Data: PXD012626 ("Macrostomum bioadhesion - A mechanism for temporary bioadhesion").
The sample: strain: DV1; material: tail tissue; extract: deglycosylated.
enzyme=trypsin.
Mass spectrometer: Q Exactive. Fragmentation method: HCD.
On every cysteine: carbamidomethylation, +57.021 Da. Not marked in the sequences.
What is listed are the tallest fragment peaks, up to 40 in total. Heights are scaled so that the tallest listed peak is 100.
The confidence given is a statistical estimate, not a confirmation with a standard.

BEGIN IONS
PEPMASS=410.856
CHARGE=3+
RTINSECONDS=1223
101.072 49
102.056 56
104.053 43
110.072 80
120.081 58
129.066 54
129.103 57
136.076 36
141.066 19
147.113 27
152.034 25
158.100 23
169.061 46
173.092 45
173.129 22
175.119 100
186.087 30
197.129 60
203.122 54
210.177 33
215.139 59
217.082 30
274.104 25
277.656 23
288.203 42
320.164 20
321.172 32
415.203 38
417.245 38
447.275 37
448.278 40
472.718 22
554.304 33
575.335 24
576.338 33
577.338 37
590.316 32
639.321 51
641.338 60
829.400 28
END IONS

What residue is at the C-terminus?
R, arginine.

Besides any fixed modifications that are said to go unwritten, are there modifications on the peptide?
No, none.

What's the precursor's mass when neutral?
1229.546 Da, obtained as 3 × (m/z − 1.00728).

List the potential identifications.
GQTDGMSHEIR
Match confidence: confident, 99%
Next best: nothing close

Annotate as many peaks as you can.
101.072 (immonium Q), 102.056 (immonium E), 104.053 (immonium M), 110.072 (immonium H), 169.061 (b2-17), 175.119 (y1), 186.087 (b2), 274.104 (int. TDG), 277.656 (y4^2+), 288.203 (y2), 321.172 (y5^2+), 415.203 (y7^2+), 417.245 (y3), 472.718 (y8^2+), 554.304 (y4), 641.338 (y5), 829.400 (y7)

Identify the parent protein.
Coiled-coil domain-containing protein 170 (BOX15_Mlig026782g2, A0A267E0S7), residues 655 to 665; number of other genes with the same peptide: 4.

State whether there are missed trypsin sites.
No.